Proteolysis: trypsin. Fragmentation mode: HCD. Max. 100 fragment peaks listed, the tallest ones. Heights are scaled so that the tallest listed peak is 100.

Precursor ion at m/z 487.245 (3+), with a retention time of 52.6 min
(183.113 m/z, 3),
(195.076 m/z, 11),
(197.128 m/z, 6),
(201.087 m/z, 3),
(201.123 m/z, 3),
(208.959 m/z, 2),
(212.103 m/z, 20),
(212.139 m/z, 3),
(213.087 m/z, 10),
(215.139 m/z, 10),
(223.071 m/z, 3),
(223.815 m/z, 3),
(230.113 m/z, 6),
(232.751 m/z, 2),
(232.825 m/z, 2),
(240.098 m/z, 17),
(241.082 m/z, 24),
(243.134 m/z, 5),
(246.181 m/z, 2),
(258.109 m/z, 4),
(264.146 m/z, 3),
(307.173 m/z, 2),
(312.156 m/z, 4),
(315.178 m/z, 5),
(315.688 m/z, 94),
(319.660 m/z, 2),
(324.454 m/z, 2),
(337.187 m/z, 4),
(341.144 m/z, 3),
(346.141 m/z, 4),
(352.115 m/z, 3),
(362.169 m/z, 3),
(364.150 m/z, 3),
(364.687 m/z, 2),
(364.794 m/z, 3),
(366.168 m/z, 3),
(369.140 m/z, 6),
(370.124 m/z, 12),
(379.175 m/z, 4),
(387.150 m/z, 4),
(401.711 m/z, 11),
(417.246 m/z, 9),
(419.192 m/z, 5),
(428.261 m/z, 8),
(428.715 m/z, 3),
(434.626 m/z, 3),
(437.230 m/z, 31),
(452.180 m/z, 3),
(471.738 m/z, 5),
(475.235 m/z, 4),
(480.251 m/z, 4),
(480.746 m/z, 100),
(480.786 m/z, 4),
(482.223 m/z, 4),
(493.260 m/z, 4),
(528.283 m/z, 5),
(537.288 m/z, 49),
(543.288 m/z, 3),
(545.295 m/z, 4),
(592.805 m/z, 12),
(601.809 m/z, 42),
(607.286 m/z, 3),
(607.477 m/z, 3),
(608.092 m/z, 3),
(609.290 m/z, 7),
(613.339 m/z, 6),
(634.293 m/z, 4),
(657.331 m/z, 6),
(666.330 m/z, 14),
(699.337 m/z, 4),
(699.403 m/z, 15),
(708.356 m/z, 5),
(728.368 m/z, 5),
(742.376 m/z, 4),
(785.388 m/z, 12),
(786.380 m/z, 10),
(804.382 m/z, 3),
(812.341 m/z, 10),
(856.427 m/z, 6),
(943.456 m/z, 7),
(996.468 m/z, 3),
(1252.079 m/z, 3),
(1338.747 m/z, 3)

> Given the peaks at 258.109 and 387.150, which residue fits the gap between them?
The peaks are 129.041 apart, matching glutamate (E) with residue mass 129.043.

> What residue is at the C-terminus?
Residue: arginine (R).

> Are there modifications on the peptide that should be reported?
No modifications to list.

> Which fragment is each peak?
417.25 [y3+], 315.69 [y5++], 401.71 [y7++], 437.23 [y8++], 480.75 [y9++], 537.29 [y10++], 601.81 [y11++], 666.33 [y12++], 258.11 [b2+], 387.15 [b3+], 613.34 [y5-NH3+], 307.17 [y5-NH3++], 728.37 [y6-NH3+], 364.69 [y6-NH3++], 785.39 [y7-NH3+], 856.43 [y8-NH3+], 428.72 [y8-NH3++], 943.46 [y9-NH3+], 471.74 [y9-H2O++], 528.28 [y10-H2O++], 592.81 [y11-H2O++], 657.33 [y12-H2O++], 240.10 [b2-H2O+], 241.08 [b2-NH3+], 369.14 [b3-H2O+], 370.12 [b3-NH3+], 482.22 [b4-H2O+], 812.34 [b8-H2O+], 634.29 [b12-H2O++], 230.11 [a2+], 183.11 [internal LS-H2O], 201.12 [internal LS], 215.14 [internal EL-CO], 243.13 [internal EL]

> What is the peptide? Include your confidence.
QEELSAGDGRIER (confidence 99%)

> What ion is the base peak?
Peak at m/z 480.746, assigned y9++: the last 9 residues (SAGDGRIER), charge 2+.

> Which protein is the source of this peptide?
3-phosphoshikimate 1-carboxyvinyltransferase (aroA, Q8KB71), residues 59 to 71.

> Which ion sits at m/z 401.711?
Ion y7++ is the peak at m/z 401.711: the last 7 residues (GDGRIER), charge 2+.

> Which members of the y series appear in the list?
y3, y5, y7, y8, y9, y10, y11 and y12.